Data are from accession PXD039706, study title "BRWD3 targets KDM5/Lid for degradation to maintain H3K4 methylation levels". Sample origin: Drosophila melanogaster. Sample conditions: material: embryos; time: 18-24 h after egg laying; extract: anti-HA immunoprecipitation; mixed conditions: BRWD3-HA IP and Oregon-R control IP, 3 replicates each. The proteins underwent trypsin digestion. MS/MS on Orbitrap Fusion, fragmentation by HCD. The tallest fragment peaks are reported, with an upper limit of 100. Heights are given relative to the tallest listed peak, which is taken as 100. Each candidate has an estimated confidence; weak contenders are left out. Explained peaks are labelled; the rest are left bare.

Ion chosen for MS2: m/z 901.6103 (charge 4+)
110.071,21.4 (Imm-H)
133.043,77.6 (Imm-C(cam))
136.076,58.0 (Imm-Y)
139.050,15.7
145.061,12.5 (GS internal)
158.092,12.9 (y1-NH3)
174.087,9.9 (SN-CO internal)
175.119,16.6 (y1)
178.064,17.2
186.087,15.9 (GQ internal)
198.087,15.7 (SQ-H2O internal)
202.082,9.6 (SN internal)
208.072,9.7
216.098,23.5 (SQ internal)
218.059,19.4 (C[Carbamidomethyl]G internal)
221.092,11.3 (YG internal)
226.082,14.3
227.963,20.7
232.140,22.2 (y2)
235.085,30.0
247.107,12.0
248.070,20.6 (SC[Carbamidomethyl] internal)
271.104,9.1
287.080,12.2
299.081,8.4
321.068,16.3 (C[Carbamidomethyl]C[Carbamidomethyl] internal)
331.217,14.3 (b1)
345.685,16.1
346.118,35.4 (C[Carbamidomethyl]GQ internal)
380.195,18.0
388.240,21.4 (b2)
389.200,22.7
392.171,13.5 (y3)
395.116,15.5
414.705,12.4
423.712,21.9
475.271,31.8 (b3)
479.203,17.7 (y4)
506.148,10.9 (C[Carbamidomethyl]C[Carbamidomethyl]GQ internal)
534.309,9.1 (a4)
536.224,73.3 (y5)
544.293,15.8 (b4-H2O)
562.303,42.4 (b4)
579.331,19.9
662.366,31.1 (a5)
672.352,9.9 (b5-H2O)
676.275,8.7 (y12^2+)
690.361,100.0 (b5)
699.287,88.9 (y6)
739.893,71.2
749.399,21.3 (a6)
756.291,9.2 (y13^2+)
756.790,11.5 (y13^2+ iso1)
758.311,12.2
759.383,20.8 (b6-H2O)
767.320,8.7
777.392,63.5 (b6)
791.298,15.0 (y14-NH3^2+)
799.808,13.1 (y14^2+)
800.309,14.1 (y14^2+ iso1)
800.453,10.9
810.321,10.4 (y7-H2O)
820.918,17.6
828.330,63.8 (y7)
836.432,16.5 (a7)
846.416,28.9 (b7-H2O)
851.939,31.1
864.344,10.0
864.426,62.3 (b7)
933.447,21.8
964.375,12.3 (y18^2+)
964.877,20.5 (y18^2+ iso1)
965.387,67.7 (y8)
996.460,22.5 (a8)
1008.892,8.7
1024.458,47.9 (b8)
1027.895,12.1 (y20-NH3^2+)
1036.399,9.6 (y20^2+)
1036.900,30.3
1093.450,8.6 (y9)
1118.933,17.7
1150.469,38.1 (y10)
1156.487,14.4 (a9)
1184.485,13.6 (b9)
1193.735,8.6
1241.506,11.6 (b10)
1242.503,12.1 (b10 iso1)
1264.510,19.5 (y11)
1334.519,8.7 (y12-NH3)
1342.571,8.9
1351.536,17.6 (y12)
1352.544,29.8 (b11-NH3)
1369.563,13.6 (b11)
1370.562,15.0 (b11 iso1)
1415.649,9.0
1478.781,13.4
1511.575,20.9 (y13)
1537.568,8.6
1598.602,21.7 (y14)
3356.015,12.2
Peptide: [TMT6plex]-TGSSQSSC[Carbamidomethyl]C[Carbamidomethyl]GQYGSGGSQSC[Carbamidomethyl]SNGQHEYGSC[Carbamidomethyl]GR
Estimated probability: 99%
Chemical formula: C134[13C]4H212N47[15N]O58S4; Theoretical neutral mass: 3602.4102 Da; Precursor error: +0.5 ppm; Explained intensity: 74%; Cleavages seen: 27 of 31; Neutral mass: 3602.412 Da